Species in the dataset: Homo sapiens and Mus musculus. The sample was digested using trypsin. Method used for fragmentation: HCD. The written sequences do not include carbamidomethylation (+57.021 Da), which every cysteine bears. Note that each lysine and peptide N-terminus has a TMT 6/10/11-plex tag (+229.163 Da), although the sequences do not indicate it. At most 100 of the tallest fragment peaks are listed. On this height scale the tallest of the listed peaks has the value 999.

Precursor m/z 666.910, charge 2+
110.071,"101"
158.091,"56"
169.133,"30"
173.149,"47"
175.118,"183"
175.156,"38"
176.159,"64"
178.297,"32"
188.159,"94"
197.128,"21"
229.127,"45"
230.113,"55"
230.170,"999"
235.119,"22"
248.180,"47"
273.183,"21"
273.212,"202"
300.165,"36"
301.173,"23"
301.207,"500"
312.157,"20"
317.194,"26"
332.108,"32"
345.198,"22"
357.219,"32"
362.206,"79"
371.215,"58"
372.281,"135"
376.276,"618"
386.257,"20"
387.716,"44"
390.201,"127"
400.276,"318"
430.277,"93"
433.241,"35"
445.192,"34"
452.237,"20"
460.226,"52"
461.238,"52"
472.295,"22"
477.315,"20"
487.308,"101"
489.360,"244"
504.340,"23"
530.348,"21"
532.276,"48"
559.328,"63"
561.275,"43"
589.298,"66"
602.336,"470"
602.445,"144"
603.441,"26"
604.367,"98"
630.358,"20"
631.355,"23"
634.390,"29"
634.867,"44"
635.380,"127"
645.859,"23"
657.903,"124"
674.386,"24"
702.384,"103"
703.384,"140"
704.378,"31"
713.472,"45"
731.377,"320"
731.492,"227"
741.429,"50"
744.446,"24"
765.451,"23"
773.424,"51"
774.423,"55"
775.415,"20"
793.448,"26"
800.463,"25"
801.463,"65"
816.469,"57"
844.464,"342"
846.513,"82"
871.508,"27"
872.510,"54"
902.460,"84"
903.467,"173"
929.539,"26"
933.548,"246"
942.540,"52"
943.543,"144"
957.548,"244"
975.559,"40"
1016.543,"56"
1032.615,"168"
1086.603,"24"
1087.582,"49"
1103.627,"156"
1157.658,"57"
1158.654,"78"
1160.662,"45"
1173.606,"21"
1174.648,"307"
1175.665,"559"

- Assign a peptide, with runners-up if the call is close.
  AVSDELIK - confident, 99%

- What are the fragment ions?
  cleaved tag 230.17 | a1 273.21 | b1 301.21 | internal SDE 332.11 | a2 372.28 | y1 376.28 | b2 400.28 | internal SDEL 445.19 | b3 487.31 | y2 489.36 | b4 602.34 | y3 602.45 | precursor-H2O(2+) 657.90 | a5 703.38 | y4-H2O 713.47 | b5 731.38 | y4 731.49 | a6 816.47 | b6 844.46 | y5 846.51 | y6 933.55 | b7 957.55 | y7 1032.62

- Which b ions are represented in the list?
  b1, b2, b3, b4, b5, b6 and b7.

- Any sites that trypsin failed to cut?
  None were missed.

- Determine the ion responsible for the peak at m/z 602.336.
  m/z 602.336, ion b4, the first 4 residues (AVSD), charge 1+.